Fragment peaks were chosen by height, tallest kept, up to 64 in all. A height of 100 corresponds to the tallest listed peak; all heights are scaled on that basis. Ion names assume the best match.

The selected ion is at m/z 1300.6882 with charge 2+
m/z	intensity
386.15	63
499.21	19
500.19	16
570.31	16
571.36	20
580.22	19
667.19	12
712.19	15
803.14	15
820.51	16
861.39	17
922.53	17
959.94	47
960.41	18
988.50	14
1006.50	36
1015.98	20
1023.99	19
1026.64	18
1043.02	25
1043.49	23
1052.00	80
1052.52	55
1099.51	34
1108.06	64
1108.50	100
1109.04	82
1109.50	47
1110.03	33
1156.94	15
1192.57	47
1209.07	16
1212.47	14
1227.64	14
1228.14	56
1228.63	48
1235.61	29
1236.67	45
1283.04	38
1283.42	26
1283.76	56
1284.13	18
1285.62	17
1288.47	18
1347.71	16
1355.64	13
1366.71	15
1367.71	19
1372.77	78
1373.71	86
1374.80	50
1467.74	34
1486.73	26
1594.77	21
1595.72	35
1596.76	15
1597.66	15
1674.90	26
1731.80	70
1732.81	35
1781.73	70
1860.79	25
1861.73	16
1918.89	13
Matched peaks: 386.15 y4; 499.21 y5; 570.31 y6; 820.51 y8; 1006.50 y10; 1235.61 y12; 1372.77 y13; 1023.99 y20^2+; 1209.07 y24^2+; 1228.63 b13; 1594.77 b16; 1015.98 b20^2+; 1108.06 b22^2+; 1227.64 b25^2+; 988.50 y10-H2O; 1355.64 y13-NH3; 1347.71 b14-H2O
Proposed peptide: ALVVTAGEEGSTIHTQGEHIAIPAAK
Estimated confidence: almost certain
PTMs: none | Molecular formula: C113H186N32O38 | Error: +0.5 ppm | Intensity explained: 24% | Backbone bonds with an ion: 10 of 25 | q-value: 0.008

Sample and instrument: Sample details: organism: Sulfobacillus thermosulfidooxidans; strain: DSM 9293; genome: GCF_900176145.1; material: planktonic cells. The protein sample was treated with trypsin for digestion. Instrument = LTQ Orbitrap Elite. Low-resolution MS/MS; allow 0.5 m/z on fragment masses.